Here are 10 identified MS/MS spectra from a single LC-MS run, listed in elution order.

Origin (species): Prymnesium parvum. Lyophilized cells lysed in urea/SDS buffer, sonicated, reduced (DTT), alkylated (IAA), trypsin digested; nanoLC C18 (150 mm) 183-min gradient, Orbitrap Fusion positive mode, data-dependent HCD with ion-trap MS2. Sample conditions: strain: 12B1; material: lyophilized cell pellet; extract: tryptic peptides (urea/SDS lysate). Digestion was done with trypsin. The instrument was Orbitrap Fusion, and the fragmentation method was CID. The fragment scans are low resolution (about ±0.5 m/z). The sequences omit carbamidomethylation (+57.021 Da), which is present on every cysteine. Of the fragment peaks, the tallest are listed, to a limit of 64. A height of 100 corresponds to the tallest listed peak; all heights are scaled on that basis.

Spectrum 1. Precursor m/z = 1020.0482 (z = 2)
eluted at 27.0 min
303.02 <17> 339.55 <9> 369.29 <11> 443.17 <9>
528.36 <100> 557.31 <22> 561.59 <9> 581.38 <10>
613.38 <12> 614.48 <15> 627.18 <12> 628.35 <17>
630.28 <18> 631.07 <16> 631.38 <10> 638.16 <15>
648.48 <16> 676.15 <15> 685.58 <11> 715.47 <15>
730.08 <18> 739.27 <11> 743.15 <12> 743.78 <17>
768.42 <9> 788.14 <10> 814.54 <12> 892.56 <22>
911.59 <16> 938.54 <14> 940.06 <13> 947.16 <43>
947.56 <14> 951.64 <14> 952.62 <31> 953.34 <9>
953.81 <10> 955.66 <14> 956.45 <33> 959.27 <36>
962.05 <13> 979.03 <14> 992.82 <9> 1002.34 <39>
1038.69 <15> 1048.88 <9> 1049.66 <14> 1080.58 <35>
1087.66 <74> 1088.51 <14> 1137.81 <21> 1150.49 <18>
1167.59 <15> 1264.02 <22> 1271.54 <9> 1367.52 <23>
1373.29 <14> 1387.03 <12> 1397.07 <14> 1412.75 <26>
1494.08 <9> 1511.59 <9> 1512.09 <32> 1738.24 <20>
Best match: KVEEKEESKPVEVPQGVK, confident, 99%
Assignments: 303.02 -> y3 | 528.36 -> y5 | 614.48 -> b5 | 715.47 -> a6 | 947.16 -> b17(2+) or y17-H2O(2+) | 952.62 -> y9 | 956.45 -> y17(2+) | 959.27 -> b8 | 1080.58 -> y10 | 1087.66 -> b9 | 1088.51 -> b9 13C | 1167.59 -> y11 or b10-NH3 | 1412.75 -> b12 | 1512.09 -> b13

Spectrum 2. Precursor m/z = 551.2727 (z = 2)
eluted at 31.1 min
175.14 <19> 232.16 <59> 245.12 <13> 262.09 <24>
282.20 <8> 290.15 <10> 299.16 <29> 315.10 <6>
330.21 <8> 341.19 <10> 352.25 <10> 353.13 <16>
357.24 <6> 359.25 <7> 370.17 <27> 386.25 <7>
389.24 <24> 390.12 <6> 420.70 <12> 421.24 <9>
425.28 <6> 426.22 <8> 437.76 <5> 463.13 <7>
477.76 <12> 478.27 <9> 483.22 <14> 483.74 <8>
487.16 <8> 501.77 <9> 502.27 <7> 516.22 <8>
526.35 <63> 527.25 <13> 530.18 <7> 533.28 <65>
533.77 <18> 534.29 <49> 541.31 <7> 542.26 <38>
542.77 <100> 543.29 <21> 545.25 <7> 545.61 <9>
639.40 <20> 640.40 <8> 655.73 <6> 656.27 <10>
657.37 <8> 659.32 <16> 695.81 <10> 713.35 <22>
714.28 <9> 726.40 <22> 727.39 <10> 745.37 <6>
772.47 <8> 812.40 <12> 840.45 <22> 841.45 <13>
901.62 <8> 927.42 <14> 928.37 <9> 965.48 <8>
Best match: FNNSLHVDR, confident, 99%
Assignments: 175.14 -> y1 | 245.12 -> b2-NH3 | 262.09 -> b2 | 290.15 -> y2 | 357.24 -> b6(2+) | 359.25 -> b3-NH3 | 389.24 -> y3 | 390.12 -> y3 13C | 420.70 -> y7(2+) | 463.13 -> b4 | 477.76 -> y8(2+) | 526.35 -> y4 | 527.25 -> y4 13C | 542.77 -> prec-H2O(2+) | 639.40 -> y5 | 640.40 -> y5 13C | 713.35 -> b6 | 714.28 -> b6 13C | 726.40 -> y6 | 727.39 -> y6 13C | 812.40 -> b7 | 840.45 -> y7 | 841.45 -> y7 13C | 927.42 -> b8 | 928.37 -> b8 13C

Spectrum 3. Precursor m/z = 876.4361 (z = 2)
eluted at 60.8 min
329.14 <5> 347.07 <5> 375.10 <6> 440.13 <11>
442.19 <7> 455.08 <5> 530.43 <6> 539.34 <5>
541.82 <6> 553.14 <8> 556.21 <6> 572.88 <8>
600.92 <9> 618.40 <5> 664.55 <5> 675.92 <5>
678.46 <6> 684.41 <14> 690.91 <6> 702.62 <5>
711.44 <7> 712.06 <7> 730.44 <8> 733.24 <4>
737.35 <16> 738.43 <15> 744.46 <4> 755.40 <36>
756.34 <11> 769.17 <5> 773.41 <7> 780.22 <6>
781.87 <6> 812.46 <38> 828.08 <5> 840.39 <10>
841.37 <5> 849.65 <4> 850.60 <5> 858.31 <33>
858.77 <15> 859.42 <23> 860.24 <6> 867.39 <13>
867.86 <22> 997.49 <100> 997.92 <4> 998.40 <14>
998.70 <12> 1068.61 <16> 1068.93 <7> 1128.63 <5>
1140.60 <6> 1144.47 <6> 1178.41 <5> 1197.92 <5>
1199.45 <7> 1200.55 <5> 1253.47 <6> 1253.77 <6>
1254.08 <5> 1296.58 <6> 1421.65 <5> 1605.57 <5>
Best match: LGCPAGGAAPPVETVEAR, fairly confident, 90%
Assignments: 375.10 -> y3 | 556.21 -> b6 | 684.41 -> b8 | 711.44 -> y15(2+) | 737.35 -> b9-H2O | 755.40 -> b9 | 756.34 -> b9 13C | 867.39 -> prec-H2O(2+) | 997.49 -> y9 | 1068.61 -> y10 | 1253.77 -> y13 | 1421.65 -> y15

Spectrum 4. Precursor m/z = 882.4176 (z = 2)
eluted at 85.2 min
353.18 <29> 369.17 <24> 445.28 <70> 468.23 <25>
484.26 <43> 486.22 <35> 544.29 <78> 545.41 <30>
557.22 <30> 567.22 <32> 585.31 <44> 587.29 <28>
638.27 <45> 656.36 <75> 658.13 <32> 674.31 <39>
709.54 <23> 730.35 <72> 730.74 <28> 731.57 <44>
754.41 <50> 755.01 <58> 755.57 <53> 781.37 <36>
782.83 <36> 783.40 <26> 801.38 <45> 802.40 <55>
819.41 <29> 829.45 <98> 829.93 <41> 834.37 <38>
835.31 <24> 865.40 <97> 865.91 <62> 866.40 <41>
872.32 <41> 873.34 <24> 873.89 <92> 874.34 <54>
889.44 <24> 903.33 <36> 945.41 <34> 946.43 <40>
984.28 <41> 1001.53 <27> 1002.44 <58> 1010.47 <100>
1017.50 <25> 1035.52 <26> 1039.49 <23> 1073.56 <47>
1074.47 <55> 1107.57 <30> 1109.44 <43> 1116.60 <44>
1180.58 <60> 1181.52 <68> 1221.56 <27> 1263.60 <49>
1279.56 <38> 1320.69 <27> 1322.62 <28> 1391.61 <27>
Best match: EQLMFDQAAGEVAQAR, fairly confident, 90%
Assignments: 353.18 -> b3-H2O | 445.28 -> y4 | 484.26 -> b4-H2O | 544.29 -> y5 | 545.41 -> y5 13C | 730.35 -> y7 | 783.40 -> y8-H2O | 801.38 -> y8 | 872.32 -> y9 | 1017.50 -> b9-NH3

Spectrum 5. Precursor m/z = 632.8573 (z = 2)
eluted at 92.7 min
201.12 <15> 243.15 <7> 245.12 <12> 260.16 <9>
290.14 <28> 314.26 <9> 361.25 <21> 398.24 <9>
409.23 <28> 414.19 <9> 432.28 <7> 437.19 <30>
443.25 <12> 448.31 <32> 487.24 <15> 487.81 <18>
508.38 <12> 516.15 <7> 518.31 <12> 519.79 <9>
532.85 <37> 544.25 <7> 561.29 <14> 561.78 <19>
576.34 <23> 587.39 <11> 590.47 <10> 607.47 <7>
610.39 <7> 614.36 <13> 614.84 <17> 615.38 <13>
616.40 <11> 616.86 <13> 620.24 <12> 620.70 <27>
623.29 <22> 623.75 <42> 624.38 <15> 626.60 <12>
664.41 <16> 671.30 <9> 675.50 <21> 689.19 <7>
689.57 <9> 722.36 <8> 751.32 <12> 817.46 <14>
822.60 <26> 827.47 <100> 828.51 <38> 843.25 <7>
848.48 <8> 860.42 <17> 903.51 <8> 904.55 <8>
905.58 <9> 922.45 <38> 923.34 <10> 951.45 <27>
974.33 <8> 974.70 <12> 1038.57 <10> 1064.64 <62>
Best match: TVIEFVQSTIK, confident, 99%
Assignments: 201.12 -> b2 | 243.15 -> y2-NH3 | 260.16 -> y2 | 314.26 -> b3 | 361.25 -> y3 | 443.25 -> b4 | 448.31 -> y4 | 532.85 -> y9(2+) | 576.34 -> y5 | 590.47 -> b5 | 623.75 -> prec-H2O(2+) | 671.30 -> b6-H2O | 675.50 -> y6 | 817.46 -> b7 | 822.60 -> y7 | 904.55 -> b8 | 951.45 -> y8 | 1064.64 -> y9

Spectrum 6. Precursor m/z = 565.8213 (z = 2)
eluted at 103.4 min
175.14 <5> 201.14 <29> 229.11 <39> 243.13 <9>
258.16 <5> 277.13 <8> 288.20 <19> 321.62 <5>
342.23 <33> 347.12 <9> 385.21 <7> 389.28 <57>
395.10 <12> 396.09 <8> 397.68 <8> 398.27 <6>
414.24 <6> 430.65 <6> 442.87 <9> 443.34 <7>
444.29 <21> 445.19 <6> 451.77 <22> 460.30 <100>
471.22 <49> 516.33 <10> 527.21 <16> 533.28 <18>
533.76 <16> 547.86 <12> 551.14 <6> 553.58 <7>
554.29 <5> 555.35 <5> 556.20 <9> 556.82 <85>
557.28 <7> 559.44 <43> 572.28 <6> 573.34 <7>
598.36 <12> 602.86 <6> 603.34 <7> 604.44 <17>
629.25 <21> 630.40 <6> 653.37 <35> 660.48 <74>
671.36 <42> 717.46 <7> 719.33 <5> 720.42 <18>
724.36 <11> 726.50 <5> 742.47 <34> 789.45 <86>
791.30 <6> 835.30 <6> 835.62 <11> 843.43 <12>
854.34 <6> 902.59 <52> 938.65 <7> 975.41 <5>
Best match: DLLETVATLR, confident, 99%
Assignments: 175.14 -> y1 | 201.14 -> a2 | 229.11 -> b2 | 288.20 -> y2 | 342.23 -> b3 | 389.28 -> y3 | 442.87 -> y8-H2O(2+) | 451.77 -> y8(2+) | 460.30 -> y4 | 471.22 -> b4 | 554.29 -> b5-H2O | 556.82 -> prec-H2O(2+) | 559.44 -> y5 | 572.28 -> b5 | 653.37 -> b6-H2O | 660.48 -> y6 | 671.36 -> b6 | 724.36 -> b7-H2O | 742.47 -> b7 | 789.45 -> y7 | 843.43 -> b8 | 902.59 -> y8 | 938.65 -> b9-H2O

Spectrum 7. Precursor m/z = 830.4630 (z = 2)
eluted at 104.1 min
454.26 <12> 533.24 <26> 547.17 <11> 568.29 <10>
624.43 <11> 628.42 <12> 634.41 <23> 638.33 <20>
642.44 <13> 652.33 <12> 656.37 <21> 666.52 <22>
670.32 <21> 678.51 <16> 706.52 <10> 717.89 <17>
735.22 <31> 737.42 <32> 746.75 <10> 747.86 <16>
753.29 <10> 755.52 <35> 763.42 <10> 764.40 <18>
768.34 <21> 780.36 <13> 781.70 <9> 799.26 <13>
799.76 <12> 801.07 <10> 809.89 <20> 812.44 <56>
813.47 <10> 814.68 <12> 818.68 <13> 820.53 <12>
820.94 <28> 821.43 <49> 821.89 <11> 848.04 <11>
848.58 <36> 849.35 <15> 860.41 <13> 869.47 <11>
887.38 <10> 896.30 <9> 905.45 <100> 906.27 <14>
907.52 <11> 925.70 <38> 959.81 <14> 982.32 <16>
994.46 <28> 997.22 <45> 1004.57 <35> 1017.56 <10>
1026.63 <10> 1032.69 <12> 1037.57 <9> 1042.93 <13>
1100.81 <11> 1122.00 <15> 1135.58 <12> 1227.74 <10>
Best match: ISAVTALVGLTTTEAGR, fairly confident, 90%
Assignments: 454.26 -> b5-H2O | 533.24 -> y5 | 628.42 -> a7 | 634.41 -> y6 | 638.33 -> b7-H2O | 656.37 -> b7 | 735.22 -> y7 | 737.42 -> b8-H2O | 755.52 -> b8 | 812.44 -> b9 | 813.47 -> b9 13C | 821.43 -> prec-H2O(2+) | 848.58 -> y8 | 905.45 -> y9 | 906.27 -> y9 13C | 907.52 -> b10-H2O | 925.70 -> b10 | 1004.57 -> y10 | 1026.63 -> b11

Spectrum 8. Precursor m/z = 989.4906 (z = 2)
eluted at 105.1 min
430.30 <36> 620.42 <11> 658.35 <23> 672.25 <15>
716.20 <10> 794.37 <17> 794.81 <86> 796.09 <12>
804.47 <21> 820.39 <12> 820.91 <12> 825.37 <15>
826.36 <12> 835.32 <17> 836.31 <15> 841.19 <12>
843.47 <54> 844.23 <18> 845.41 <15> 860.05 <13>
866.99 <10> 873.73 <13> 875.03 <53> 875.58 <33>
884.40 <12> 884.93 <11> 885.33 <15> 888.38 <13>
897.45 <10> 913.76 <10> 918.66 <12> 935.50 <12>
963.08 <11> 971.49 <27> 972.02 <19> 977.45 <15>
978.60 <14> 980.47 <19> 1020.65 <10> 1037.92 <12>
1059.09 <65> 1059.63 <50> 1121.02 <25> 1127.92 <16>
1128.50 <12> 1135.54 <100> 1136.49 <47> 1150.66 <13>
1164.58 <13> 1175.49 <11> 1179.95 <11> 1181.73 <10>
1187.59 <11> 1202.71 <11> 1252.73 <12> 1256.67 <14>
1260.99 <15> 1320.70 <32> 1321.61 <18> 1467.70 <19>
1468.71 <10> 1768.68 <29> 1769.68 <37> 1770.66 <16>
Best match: AASPALFGQPYAEAWAATR, fairly confident, 90%
Assignments: 658.35 -> b7 | 804.47 -> y7 | 825.37 -> b9-H2O | 843.47 -> b9 | 875.03 -> y16(2+) | 875.58 -> y8 | 918.66 -> y17(2+) | 980.47 -> prec-H2O(2+) | 1135.54 -> y10 | 1136.49 -> y10 13C | 1320.70 -> y12 | 1321.61 -> y12 13C | 1467.70 -> y13 | 1468.71 -> y13 13C

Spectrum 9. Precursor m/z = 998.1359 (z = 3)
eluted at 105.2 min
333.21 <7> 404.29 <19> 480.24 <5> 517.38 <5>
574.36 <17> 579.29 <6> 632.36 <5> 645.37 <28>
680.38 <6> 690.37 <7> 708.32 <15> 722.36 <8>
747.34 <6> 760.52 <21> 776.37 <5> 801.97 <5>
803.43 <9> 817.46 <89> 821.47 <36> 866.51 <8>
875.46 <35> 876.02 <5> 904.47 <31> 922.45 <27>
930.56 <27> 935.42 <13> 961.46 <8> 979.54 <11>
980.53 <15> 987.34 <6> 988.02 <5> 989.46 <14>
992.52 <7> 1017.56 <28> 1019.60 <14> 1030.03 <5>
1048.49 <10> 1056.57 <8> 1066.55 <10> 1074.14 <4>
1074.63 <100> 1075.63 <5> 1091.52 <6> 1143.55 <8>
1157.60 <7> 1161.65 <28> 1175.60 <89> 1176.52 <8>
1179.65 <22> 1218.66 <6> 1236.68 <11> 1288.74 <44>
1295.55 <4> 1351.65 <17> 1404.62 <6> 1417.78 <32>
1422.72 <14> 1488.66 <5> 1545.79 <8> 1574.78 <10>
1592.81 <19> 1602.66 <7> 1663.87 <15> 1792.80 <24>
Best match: ELLAGVHDALPEQAFYM(ox)VGGMDEVQEK, fairly confident, 90%
Assignments: 404.29 -> y3 | 632.36 -> y5 | 747.34 -> y6 | 817.46 -> b8-H2O | 935.42 -> y8 | 987.34 -> y17(2+) | 1019.60 -> b10 | 1091.52 -> y10 | 1236.68 -> b23-H2O(2+) | 1574.78 -> b15-NH3 | 1602.66 -> y14-NH3

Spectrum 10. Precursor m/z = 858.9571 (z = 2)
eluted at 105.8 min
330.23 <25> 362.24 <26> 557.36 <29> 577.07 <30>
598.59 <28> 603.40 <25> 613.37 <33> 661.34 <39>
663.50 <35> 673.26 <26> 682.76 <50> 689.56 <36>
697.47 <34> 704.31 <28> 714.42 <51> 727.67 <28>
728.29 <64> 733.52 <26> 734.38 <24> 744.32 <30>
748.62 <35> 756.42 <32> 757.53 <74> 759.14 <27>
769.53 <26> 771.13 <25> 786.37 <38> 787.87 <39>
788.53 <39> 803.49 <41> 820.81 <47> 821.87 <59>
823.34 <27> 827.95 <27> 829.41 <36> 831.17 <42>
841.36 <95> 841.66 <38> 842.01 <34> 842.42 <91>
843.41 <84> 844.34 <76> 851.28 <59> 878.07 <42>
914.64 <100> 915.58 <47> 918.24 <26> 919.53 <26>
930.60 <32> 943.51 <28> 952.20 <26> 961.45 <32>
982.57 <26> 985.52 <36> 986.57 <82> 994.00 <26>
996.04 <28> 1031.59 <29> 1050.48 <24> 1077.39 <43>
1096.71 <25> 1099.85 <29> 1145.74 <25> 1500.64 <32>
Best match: LSFAEIAAASDPIAAAAK, fairly confident, 90%
Assignments: 330.23 -> b3-H2O | 661.34 -> b6 | 704.31 -> a7 | 714.42 -> b7-H2O | 756.42 -> y8 | 759.14 -> y16(2+) | 803.49 -> b8 | 914.64 -> y10 | 915.58 -> y10 13C | 943.51 -> b10-H2O | 961.45 -> b10 | 985.52 -> y11